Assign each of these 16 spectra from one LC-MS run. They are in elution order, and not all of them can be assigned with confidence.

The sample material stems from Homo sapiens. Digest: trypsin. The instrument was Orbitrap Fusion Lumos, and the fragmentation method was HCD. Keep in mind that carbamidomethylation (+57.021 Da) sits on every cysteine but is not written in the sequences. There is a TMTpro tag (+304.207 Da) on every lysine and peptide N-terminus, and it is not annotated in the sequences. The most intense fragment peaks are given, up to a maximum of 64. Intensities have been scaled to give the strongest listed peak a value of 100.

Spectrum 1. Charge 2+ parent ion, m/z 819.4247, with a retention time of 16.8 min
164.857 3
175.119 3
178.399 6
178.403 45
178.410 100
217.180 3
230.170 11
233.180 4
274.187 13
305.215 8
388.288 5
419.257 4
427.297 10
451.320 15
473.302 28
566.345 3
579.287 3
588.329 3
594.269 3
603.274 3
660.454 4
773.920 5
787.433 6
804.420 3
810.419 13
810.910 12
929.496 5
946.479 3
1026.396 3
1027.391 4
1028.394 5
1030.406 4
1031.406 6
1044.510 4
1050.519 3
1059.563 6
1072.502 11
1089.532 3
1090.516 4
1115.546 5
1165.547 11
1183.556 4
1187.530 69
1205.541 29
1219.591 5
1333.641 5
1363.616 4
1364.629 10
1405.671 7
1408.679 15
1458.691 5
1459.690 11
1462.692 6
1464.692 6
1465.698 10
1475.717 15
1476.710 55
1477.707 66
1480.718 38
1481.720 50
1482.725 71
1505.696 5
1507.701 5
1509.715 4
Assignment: NCLSAAEDK plus a sodium ion in place of a proton (+21.982 Da), site not determined 90%
Marked peaks:
451.320 → y1
566.345 → y2
946.479 → y6
1059.563 → y7
1219.591 → y8
419.257 → b1
579.287 → b2
1072.502 → b7
1187.530 → b8
1044.510 → a7
810.419 → parent-H2O 2+
810.910 → parent-NH3 2+
305.215 → tag ion

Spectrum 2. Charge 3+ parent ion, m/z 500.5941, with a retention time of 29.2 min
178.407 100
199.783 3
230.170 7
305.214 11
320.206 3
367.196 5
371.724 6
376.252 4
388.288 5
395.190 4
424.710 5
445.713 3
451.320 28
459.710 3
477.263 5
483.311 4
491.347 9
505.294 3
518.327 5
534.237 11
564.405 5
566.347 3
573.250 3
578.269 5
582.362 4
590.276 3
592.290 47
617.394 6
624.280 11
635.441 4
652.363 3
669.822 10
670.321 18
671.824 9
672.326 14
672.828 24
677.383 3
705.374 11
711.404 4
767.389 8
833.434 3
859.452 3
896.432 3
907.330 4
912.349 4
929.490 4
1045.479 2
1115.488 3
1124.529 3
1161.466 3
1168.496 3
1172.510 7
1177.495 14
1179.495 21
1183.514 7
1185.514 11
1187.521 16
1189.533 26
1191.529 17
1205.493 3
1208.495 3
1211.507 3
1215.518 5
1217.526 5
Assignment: AFEDEMK + a sodium ion in place of a proton (+21.982 Da) (site open) 40%
Marked peaks:
451.320 → y1
582.362 → y2
367.196 → y3 2+
424.710 → y4 2+
1124.529 → y6
376.252 → b1
652.363 → b3
767.389 → b4
305.214 → tag ion

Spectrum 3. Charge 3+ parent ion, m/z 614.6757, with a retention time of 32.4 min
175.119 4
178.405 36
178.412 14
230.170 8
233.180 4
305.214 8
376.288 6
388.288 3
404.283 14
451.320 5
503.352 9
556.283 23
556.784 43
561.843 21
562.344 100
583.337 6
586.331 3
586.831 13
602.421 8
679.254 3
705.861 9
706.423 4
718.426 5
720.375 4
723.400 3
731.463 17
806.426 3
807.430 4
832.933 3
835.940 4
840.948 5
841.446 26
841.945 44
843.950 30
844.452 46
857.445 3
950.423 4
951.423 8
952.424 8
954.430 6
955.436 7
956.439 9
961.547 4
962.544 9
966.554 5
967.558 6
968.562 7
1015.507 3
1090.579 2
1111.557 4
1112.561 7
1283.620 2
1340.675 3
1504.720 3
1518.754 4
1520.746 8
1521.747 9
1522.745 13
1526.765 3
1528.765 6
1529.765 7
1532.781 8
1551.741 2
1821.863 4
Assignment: VVVEPPEGEEK with a sodium ion in place of a proton (+21.982 Da) (unlocalised) 35%
Marked peaks:
451.320 → y1
1111.557 → y7
556.283 → y7 2+
404.283 → b1
503.352 → b2
602.421 → b3
731.463 → b4
376.288 → a1
305.214 → tag ion

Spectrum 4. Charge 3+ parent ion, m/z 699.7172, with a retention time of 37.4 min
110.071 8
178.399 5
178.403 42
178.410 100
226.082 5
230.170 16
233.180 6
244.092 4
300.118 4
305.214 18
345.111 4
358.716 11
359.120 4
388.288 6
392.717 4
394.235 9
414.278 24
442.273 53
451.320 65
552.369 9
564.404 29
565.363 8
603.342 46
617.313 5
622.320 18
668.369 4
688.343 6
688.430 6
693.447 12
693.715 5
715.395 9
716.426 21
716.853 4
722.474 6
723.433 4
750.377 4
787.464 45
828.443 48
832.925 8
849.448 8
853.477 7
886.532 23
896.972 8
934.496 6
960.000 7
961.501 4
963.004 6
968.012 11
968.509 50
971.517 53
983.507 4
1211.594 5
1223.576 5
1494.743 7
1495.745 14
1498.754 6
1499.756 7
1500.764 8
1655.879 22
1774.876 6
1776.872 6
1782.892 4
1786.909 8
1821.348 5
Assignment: HPELNISEEGITK + a sodium ion in place of a proton (+21.982 Da) (site open) 90%
Marked peaks:
451.320 → y1
552.369 → y2
722.474 → y4
715.395 → y10 2+
1655.879 → y12
828.443 → y12 2+
442.273 → b1
668.369 → b3
688.343 → b9 2+
716.853 → b10 2+
414.278 → a1
693.715 → parent-H2O 3+
110.071 → immonium H
305.214 → tag ion

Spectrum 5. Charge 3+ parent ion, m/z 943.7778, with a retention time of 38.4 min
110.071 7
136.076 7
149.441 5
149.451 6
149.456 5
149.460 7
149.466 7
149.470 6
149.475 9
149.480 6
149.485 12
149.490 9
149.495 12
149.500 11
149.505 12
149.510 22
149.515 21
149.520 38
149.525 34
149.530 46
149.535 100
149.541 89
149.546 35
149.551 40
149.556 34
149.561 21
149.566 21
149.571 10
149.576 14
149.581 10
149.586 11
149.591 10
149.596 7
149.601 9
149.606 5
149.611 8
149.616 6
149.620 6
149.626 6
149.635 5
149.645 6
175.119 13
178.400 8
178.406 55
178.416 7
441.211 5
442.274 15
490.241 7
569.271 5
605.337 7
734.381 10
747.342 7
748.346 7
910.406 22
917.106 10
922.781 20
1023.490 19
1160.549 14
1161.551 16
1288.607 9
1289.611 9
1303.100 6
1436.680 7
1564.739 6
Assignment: HYEM[Oxidation]QQQQFQHLYQEWER at M+1 98%
Marked peaks:
175.119 → y1
490.241 → y3
747.342 → y5
910.406 → y6
1023.490 → y7
1160.549 → y8
1288.607 → y9
442.274 → b1
605.337 → b2
734.381 → b3
441.211 → b4 2+
569.271 → b6 2+
110.071 → immonium H
136.076 → immonium Y
748.346 → y5 13C
1161.551 → y8 13C
1289.611 → y9 13C

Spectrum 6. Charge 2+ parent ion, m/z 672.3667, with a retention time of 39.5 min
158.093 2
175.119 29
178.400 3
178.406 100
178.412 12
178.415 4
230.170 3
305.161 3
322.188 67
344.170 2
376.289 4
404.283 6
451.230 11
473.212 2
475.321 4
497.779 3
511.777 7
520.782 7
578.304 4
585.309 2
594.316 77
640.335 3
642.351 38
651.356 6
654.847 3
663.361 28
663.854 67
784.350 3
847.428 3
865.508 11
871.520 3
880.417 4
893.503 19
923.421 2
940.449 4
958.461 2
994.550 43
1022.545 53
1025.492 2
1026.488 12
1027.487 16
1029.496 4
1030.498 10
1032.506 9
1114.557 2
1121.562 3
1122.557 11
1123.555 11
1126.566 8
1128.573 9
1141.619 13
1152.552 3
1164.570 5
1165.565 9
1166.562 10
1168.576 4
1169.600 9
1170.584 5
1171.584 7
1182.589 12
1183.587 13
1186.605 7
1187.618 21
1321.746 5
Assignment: VAPLGEEFR + a sodium ion in place of a proton (+21.982 Da) (site open) 90%
Marked peaks:
175.119 → y1
322.188 → y2
451.230 → y3
940.449 → y8
404.283 → b1
475.321 → b2
893.503 → b6
1022.545 → b7
158.093 → y1-NH3
305.161 → y2-NH3
923.421 → y8-NH3
376.289 → a1
865.508 → a6
994.550 → a7
663.361 → parent-H2O 2+
663.854 → parent-NH3 2+

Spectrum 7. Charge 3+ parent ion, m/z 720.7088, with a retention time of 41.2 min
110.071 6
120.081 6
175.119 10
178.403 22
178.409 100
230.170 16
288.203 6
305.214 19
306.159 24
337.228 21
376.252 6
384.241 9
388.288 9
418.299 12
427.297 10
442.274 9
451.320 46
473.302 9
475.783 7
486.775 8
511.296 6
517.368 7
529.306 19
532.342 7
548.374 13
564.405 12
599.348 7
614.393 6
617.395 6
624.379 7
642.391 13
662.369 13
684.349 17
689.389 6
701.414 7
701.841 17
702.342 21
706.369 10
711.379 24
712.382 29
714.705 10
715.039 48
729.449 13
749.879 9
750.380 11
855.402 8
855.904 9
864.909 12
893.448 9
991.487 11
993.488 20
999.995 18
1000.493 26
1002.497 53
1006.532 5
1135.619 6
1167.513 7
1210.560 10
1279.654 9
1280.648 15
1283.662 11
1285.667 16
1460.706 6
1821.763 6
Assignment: LEDTYFDRDVEK + a sodium ion in place of a proton (+21.982 Da) (site open) 35%
Marked peaks:
451.320 → y1
475.783 → y5 2+
418.299 → b1
684.349 → b3
1210.560 → b7
855.402 → b11 2+
714.705 → parent-H2O 3+
715.039 → parent-NH3 3+
120.081 → immonium F
305.214 → tag ion
855.904 → b11 2+ 13C

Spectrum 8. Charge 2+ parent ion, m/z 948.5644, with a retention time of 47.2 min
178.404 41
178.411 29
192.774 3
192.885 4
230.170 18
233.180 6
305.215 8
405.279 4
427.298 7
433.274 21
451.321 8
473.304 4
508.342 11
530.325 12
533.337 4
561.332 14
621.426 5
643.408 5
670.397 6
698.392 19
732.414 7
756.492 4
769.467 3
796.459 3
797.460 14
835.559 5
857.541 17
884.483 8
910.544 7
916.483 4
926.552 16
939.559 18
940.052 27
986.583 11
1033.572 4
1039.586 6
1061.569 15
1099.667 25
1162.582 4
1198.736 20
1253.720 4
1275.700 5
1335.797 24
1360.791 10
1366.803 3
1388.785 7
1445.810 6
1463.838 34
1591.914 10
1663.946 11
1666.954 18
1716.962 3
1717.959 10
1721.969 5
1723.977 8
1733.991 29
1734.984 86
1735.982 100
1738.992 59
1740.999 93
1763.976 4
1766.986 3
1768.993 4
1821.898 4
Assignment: QQHVIETLIGK + a sodium ion in place of a proton (+21.982 Da) (site open) 90%
Marked peaks:
451.321 → y1
508.342 → y2
621.426 → y3
835.559 → y5
986.583 → y6
1099.667 → y7
1198.736 → y8
1335.797 → y9
433.274 → b1
561.332 → b2
698.392 → b3
797.460 → b4
910.544 → b5
1061.569 → b6
1275.700 → b8
1388.785 → b9
1445.810 → b10
405.279 → a1
533.337 → a2
670.397 → a3
769.467 → a4
1033.572 → a6
1360.791 → a9
939.559 → parent-H2O 2+
940.052 → parent-NH3 2+
305.215 → tag ion

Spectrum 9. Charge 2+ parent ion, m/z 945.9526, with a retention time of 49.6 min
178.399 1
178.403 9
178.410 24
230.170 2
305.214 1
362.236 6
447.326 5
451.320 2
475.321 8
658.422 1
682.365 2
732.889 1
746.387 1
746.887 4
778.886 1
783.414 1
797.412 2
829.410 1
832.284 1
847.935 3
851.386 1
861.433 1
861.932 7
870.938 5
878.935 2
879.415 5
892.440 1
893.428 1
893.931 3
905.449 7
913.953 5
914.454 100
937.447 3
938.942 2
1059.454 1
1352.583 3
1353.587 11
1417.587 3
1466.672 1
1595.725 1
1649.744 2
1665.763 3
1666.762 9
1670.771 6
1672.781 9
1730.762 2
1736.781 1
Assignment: GIPNM[Oxidation]LLSEEETES plus a sodium ion in place of a proton (+21.982 Da), site not determined 40%
Marked peaks:
832.284 → y7
362.236 → b1
475.321 → b2
1352.583 → y12-CH4SO
447.326 → a2
913.953 → parent-CH4SO 2+
937.447 → parent-NH3 2+
305.214 → tag ion

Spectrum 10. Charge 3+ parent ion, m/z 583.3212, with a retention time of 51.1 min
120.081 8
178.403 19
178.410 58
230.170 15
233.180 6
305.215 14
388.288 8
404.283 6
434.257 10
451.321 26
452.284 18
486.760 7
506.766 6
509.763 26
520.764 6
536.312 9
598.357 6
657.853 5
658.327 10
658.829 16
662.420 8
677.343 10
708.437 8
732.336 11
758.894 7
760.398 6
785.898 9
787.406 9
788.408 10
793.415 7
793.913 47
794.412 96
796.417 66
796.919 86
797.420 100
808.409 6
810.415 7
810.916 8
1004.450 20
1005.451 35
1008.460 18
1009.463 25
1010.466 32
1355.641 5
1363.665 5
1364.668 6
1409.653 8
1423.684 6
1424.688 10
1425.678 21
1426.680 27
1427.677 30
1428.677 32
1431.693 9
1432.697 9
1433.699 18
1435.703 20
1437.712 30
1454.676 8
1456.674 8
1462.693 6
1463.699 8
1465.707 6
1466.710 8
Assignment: unknown

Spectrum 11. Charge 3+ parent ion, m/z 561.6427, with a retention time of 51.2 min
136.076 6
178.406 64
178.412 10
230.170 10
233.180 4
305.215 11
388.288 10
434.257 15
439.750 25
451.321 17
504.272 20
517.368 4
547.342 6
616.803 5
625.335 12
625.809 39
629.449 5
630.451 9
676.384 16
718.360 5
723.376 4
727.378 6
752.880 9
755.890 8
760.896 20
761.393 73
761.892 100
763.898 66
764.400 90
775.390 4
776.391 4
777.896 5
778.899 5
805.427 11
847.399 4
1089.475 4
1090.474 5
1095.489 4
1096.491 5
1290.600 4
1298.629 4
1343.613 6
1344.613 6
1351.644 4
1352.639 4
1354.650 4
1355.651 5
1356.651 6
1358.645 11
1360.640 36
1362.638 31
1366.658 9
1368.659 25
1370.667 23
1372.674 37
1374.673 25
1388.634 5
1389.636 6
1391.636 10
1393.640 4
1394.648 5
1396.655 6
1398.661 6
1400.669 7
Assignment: ELEEYLEK with a sodium ion in place of a proton (+21.982 Da); the site is not settled 40%
Marked peaks:
451.321 → y1
439.750 → y4 2+
504.272 → y5 2+
625.335 → y7 2+
434.257 → b1
547.342 → b2
676.384 → b3
805.427 → b4
136.076 → immonium Y
305.215 → tag ion

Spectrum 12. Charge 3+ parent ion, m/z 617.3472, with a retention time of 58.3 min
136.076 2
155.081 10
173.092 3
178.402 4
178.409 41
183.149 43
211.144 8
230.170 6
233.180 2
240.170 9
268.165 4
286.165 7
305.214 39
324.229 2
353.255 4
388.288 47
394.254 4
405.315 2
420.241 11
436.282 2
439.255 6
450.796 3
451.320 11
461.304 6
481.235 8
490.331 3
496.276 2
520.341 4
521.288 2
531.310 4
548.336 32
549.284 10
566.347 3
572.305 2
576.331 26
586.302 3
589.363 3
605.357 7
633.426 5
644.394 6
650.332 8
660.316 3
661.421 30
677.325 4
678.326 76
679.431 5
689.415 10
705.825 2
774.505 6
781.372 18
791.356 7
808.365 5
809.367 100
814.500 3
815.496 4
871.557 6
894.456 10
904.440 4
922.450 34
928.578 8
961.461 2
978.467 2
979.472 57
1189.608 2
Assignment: DEEMIGPIID[Dehydrated]K 90%
Marked peaks:
451.320 → y1
548.336 → y2
661.421 → y3
774.505 → y4
871.557 → y5
436.282 → y5 2+
928.578 → y6
420.241 → b1
549.284 → b2
678.326 → b3
809.367 → b4
922.450 → b5
979.472 → b6
1189.608 → b8
531.310 → y2-NH3
644.394 → y3-NH3
660.316 → b3-H2O
791.356 → b4-H2O
904.440 → b5-H2O
961.461 → b6-H2O
521.288 → a2
650.332 → a3
781.372 → a4
894.456 → a5
155.081 → int. GP
183.149 → int. PI-CO
211.144 → int. PI
268.165 → int. IGP
324.229 → int. PII
305.214 → tag ion

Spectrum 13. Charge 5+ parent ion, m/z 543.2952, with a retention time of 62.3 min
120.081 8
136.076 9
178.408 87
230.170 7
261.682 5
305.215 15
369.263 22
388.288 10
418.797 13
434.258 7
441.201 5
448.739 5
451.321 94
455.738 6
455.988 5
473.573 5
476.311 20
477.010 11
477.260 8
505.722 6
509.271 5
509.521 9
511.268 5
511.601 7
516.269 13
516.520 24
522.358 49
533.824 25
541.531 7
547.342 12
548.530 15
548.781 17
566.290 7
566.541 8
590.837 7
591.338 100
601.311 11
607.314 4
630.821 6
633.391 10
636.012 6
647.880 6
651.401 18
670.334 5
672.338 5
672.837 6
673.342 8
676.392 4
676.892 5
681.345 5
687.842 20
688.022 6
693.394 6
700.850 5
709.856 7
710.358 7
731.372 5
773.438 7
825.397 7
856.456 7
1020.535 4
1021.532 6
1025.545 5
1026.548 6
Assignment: KVDDDLGTIESLEEAK with a calcium ion in place of two protons (+37.947 Da) (unlocalised) 90%
Marked peaks:
451.321 → y1
522.358 → y2
261.682 → y2 2+
651.401 → y3
630.821 → y8 2+
681.345 → y9 2+
709.856 → y10 2+
369.263 → b1 2+
418.797 → b2 2+
476.311 → b3 2+
533.824 → b4 2+
591.338 → b5 2+
647.880 → b6 2+
676.392 → b7 2+
633.391 → y3-H2O
672.338 → y9-H2O 2+
672.837 → y9-NH3 2+
700.850 → y10-H2O 2+
305.215 → tag ion
673.342 → y9-NH3 2+ 13C
676.892 → b7 2+ 13C
710.358 → y10 2+ 13C

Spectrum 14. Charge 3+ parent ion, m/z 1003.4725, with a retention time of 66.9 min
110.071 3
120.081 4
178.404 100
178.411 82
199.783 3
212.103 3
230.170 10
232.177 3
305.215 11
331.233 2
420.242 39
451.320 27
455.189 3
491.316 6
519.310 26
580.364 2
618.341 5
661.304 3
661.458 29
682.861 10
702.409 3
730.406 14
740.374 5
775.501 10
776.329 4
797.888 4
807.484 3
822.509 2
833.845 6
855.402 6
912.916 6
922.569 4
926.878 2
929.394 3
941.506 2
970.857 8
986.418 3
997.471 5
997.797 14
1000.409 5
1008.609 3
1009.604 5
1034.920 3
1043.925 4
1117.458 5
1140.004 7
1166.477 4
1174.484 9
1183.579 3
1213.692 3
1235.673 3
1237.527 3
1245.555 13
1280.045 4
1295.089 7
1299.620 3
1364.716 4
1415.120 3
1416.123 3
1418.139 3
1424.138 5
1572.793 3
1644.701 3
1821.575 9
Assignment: DVPNPNQDDDDDEGFSFNPLK with a sodium ion in place of a proton (+21.982 Da) (unlocalised) 90%
Marked peaks:
451.320 → y1
661.458 → y3
331.233 → y3 2+
775.501 → y4
922.569 → y5
1009.604 → y6
1213.692 → y8
1364.716 → y9
682.861 → y9 2+
740.374 → y10 2+
797.888 → y11 2+
855.402 → y12 2+
912.916 → y13 2+
1140.004 → y17 2+
1245.555 → y19 2+
1295.089 → y20 2+
420.242 → b1
519.310 → b2
730.406 → b4
941.506 → b6
1299.620 → b9
1644.701 → b12
491.316 → a2
702.409 → a4
997.471 → parent-H2O 3+
997.797 → parent-NH3 3+
212.103 → int. PN
455.189 → int. PNQD
120.081 → immonium F
305.215 → tag ion

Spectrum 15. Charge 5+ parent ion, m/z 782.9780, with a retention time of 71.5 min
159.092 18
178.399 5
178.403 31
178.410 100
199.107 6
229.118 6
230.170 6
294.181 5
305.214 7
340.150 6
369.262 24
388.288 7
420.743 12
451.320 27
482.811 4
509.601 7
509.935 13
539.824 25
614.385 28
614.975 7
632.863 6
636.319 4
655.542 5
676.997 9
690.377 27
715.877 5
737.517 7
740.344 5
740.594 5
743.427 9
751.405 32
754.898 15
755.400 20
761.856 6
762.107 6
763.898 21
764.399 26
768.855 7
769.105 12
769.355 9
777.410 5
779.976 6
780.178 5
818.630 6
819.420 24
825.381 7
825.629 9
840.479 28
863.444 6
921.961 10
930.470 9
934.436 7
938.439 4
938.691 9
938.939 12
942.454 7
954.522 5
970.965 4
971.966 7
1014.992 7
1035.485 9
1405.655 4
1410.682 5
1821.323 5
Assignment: KPEDWDEEMDGEWEPPVIQNPEYK + a calcium ion in place of two protons (+37.947 Da) (site open) 90%
Marked peaks:
451.320 → y1
614.385 → y2
743.427 → y3
840.479 → y4
420.743 → y4 2+
954.522 → y5
737.517 → b1
369.262 → b1 2+
539.824 → b4 2+
632.863 → b5 2+
690.377 → b6 2+
754.898 → b7 2+
819.420 → b8 2+
942.454 → b10 2+
970.965 → b11 2+
1035.485 → b12 2+
294.181 → int. PPV
159.092 → immonium W
305.214 → tag ion
755.400 → b7 2+ 13C

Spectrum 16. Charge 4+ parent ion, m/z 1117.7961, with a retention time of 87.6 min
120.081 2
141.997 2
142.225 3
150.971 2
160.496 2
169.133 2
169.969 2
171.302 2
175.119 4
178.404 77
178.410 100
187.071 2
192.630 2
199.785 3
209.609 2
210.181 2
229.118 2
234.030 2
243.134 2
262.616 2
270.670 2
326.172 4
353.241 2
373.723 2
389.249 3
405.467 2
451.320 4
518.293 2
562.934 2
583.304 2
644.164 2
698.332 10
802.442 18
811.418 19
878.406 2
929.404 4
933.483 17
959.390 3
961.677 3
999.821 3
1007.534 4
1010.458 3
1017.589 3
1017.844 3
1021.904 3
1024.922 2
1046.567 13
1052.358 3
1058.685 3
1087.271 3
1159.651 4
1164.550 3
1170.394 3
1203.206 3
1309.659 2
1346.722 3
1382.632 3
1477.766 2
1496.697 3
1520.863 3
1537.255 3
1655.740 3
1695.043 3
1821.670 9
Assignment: YDDIPVEATGSNCPPHIENFSDIDMGEIIMGNIELTR at M+1 25%; else YDDIPVEATGNNCPPHIESFSDVEMGEIIMGNIELTR at M+1 25%; else YDDIPVEATGNN[Deamidated]CPPHIESFSDVEMGEIIMGNIELTR 20%; else YDDIPVEATGN[Deamidated]NCPPHIESFSDVEMGEIIMGNIELTR 20%
Marked peaks, assuming the first:
175.119 → y1
389.249 → y3
518.293 → y4
802.442 → y7
933.483 → y8
1046.567 → y9
1159.651 → y10
583.304 → b2
698.332 → b3
811.418 → b4
1007.534 → b6
326.172 → int. DIP
120.081 → immonium F